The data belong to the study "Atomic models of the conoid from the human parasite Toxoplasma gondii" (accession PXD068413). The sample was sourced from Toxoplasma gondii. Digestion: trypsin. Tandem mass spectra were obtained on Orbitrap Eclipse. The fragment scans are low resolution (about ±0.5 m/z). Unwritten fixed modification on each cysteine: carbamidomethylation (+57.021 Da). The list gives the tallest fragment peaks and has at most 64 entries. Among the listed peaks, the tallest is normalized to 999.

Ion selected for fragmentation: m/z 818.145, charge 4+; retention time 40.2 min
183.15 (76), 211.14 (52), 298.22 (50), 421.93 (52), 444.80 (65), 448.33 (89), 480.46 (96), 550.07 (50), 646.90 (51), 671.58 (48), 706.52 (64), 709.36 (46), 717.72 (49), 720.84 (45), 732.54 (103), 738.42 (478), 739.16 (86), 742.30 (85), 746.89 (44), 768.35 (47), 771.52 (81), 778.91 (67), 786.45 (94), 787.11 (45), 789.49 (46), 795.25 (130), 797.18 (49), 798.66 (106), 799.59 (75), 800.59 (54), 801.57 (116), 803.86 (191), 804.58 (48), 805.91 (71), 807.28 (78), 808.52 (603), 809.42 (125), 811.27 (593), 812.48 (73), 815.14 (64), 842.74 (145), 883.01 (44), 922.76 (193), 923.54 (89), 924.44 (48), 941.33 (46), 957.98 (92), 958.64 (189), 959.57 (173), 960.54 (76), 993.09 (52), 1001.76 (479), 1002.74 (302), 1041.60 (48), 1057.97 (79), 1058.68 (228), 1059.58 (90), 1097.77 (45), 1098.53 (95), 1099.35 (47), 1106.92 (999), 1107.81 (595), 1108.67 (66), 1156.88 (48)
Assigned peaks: 444.80 b8²⁺, 448.33 y4, 480.46 b9²⁺, 550.07 y10²⁺, 706.52 y13²⁺, 738.42 y21³⁺, 742.30 y14²⁺, 771.52 y22³⁺ or b7-H2O, 789.49 b7, 842.74 y16²⁺, 922.76 y17²⁺, 957.98 y18²⁺, 1001.76 y19²⁺, 1041.60 b10-NH3, 1058.68 b10, 1059.58 b10 M+1, 1098.53 y10, 1099.35 y10 M+1, 1106.92 y21²⁺
Top candidate: NQEKDSSVAVPLSACSNAALEHANRGDATTR
Assignment confidence: 0.99
Formula: C131H217N45O51S
Monoisotopic mass: 3268.5491 Da
Share of listed intensity explained: 40%
Bond coverage: 12 of 30
Protein match: Protein kinase (TGME49_231070, S8F667)